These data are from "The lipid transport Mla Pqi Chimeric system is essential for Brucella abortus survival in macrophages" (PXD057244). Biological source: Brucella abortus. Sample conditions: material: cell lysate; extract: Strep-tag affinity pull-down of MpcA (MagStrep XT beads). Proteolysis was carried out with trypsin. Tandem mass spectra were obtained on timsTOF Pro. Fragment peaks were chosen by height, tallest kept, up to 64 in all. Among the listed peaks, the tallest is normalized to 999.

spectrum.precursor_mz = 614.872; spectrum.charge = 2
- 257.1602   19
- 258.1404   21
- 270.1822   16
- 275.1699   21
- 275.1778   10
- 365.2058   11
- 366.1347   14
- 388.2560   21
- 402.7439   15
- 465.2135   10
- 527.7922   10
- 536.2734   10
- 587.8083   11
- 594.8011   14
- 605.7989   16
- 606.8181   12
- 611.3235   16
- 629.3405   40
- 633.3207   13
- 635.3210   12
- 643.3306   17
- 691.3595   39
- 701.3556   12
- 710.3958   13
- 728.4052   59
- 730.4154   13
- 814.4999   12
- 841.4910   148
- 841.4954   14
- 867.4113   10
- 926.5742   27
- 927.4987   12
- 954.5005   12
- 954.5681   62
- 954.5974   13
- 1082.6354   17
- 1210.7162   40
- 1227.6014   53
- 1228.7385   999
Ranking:
#1 GRGSVATVLIQK (confidence 0.90)
PTMs: none; Formula: C53H97N17O16; Calculated mass: 1227.7299 Da; Intensity explained: 77%; Cleavages seen: 5 of 11; Source protein: Translation initiation factor IF-2 (infB, Q57AA0); Residues: 645-656
Explained peaks: 257.16 y2-H2O, 275.17 y2, 388.26 y3, 611.32 b7-H2O, 629.34 b7, 710.40 b8-H2O, 728.41 b8, 841.49 b9, 926.57 a10, 954.57 b10, 1082.64 b11, 1228.74 prec